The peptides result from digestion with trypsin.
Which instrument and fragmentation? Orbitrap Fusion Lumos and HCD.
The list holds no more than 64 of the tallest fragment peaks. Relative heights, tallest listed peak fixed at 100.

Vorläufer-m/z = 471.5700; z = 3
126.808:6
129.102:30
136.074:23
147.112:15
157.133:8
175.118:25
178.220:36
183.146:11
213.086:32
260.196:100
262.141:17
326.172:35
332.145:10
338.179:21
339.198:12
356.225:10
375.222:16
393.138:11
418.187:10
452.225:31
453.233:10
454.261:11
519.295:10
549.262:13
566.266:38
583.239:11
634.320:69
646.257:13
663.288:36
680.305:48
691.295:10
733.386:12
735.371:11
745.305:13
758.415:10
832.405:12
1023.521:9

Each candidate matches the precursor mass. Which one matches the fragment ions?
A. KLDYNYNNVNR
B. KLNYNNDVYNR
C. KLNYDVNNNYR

KLNYDVNNNYR, labeled C. Matched b and y ions: 2 for A, 4 for B and 9 for C.

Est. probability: 0.99
Peaks accounted for: 634.32 [b5], 680.31 [y5], 566.27 [y4], 663.29 [y5-17], 452.23 [y3], 175.12 [y1], 136.07 [imm Y], 338.18 [y2], 733.39 [b6], 339.20 [b3-17], 393.14 [internal NYD], 519.30 [b4], 332.15 [y5-17^2+], 356.23 [b3]